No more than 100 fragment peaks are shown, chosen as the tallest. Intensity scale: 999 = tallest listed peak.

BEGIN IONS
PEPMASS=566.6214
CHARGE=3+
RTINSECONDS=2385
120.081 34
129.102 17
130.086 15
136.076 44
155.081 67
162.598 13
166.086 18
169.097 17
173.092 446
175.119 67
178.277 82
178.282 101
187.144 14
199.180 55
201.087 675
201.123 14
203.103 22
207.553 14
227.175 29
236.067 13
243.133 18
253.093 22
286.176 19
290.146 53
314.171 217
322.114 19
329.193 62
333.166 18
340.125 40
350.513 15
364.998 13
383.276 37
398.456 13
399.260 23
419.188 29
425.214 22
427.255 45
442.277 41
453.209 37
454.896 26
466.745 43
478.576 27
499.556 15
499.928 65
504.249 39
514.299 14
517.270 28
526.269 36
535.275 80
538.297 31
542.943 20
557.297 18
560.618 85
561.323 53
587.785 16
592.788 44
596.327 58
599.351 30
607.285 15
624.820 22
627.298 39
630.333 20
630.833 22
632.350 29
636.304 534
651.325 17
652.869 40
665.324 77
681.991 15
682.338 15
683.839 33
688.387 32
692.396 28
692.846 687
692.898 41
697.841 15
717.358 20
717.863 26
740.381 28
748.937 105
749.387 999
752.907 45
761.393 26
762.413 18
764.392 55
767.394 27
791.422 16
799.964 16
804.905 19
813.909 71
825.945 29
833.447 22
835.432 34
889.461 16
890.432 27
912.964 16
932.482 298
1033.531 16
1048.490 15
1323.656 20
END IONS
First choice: AELLSDHPAVVFEDR
Est. probability: 0.99
Chemical formula: C75H116N20O25; Monoisotopic mass: 1696.8420 Da; Share of listed intensity explained: 75%; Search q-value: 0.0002; Protein match: Surfactin synthase subunit 1 (srfAA, P27206); Position in protein: 471-485; Protein's organism: Bacillus subtilis; Observed mass: 1696.842 Da; Residues the ladder does not order: V11-F12
Peak assignments: {"120.08": "Imm-F", "169.10": "int. PA", "173.09": "a2+", "175.12": "y1+", "199.18": "int. LL-CO", "201.09": "b2+", "201.12": "int. LS", "227.18": "int. LL", "243.13": "int. EL", "253.09": "int. DH", "286.18": "a3+", "290.15": "y2+", "314.17": "b3+", "322.11": "int. SDH-H2O", "333.17": "y5++", "340.13": "int. SDH", "399.26": "a4+", "419.19": "y3+", "427.26": "b4+", "453.21": "int. LSDH", "466.75": "y8++", "499.93": "y13+++", "514.30": "int. PAVVF", "517.27": "b10++", "526.27": "y9-H2O++", "535.28": "y9++", "542.94": "y14+++", "560.62": "precursor-H2O+++", "592.79": "y10++", "627.30": "y11-H2O++", "636.30": "y11++", "665.32": "y5+", "683.84": "y12-H2O++", "692.85": "y12++", "740.38": "y13-H2O++", "749.39": "y13++", "764.39": "y6+", "804.91": "y14-H2O++", "813.91": "y14++", "835.43": "y7+", "932.48": "y8+", "1033.53": "b10+"}

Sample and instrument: Taxonomy: Bacillus subtilis subsp. subtilis str. 168. Recorded for this sample: strain: 168; material: cells, soluble proteome; treatment: in-cell crosslinking with DSSO; extract: crosslinked peptides enriched by cation exchange and size exclusion chromatography. The proteins were cleaved with trypsin. Acquisition was done on Orbitrap Fusion Lumos.